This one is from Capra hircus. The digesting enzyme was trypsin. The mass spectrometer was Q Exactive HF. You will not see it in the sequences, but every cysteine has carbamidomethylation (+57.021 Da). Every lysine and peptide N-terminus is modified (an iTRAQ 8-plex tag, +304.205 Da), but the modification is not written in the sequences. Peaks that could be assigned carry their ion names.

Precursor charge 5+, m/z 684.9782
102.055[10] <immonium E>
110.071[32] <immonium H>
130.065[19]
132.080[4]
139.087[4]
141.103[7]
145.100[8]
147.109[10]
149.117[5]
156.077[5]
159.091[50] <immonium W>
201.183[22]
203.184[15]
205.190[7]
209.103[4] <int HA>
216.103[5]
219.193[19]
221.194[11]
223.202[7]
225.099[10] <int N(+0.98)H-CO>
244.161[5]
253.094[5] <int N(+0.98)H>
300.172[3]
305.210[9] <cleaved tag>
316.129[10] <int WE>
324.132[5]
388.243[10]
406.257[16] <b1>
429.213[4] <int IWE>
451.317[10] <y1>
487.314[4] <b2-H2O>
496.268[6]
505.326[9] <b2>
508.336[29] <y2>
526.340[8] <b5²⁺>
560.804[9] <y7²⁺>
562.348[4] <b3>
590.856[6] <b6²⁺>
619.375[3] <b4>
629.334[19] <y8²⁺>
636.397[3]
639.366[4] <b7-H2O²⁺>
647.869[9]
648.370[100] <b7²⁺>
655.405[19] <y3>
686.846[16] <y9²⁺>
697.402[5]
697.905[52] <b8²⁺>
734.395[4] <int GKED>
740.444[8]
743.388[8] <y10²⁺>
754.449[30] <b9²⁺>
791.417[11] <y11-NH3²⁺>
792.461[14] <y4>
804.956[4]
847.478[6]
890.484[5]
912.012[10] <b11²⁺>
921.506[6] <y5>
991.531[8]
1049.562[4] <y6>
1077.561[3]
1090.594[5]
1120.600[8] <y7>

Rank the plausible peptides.
TVGGKEDVIWELLN(+0.98)HAQEHFGK
Match probability: 95%
Close rivals: none in contention

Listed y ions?
y1, y2, y3, y4, y5, y6, y7, y8, y9 and y10.